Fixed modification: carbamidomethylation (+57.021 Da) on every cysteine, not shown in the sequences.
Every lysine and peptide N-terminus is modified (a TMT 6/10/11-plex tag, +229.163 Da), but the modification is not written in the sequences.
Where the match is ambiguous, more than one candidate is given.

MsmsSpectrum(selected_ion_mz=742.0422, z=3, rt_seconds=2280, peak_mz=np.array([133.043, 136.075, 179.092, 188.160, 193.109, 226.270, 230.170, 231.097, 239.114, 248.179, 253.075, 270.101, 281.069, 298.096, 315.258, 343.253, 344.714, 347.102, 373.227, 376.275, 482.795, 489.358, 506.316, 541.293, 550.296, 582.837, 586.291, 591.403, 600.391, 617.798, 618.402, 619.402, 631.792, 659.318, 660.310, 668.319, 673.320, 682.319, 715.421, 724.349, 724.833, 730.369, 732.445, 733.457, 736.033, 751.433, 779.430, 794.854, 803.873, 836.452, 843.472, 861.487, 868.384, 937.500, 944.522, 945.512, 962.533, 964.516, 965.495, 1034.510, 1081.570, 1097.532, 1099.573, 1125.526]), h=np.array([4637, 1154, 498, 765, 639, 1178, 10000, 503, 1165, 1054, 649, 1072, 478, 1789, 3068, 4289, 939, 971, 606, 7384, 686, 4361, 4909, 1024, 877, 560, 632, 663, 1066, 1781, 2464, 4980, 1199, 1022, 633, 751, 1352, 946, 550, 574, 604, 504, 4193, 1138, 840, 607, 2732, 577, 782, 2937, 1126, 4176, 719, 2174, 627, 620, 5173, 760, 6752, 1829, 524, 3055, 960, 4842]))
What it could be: {"IYICGECHTENEIK": "almost certain"}
Calculated monoisotopic mass: 2223.1070 Da
Precursor error: -1.0 ppm
From protein: DNA-directed RNA polymerases I, II, and III subunit RPABC4 (POLR2K, P53803)
Position in protein: 16-29
Order taken from the database: none
Identified fragments: 376.275 = y1 | 489.358 = y2 | 618.402 = y3 | 732.445 = y4 | 861.487 = y5 | 962.533 = y6 | 550.296 = y7++ | 343.253 = b1 | 506.316 = b2 | 619.402 = b3 | 779.430 = b4 | 836.452 = b5 | 965.495 = b6 | 1125.526 = b7 | 631.792 = b8++ | 682.319 = b9++ | 868.384 = b12++ | 600.391 = y3-H2O | 715.421 = y4-NH3 | 843.472 = y5-H2O | 944.522 = y6-H2O | 945.512 = y6-NH3 | 541.293 = y7-H2O++ | 673.320 = b9-H2O++ | 794.854 = b11-H2O++ | 315.258 = a1 | 591.403 = a3 | 751.433 = a4 | 937.500 = a6 | 1097.532 = a7 | 736.033 = parent-H2O+++ | 231.097 = int. TE | 239.114 = int. HT | 270.101 = int. CH-CO | 298.096 = int. CH | 347.102 = int. CGE | 133.043 = C(cam) immonium | 136.075 = Y immonium | 230.170 = tag ion

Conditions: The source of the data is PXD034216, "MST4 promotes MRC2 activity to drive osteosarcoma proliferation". The material is from Homo sapiens. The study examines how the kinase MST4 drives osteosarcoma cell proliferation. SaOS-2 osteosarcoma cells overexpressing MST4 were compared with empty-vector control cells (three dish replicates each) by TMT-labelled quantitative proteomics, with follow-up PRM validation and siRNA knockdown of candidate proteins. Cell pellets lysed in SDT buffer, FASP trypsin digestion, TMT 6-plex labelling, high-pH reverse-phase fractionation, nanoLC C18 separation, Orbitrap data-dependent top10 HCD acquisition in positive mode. The sample: strain: SaOS-2; material: osteosarcoma cells; tmt mix: MST4 overexpression and empty vector control, three replicates each. The protease used was trypsin. Spectra were acquired by HCD fragmentation; the instrument was Orbitrap Fusion.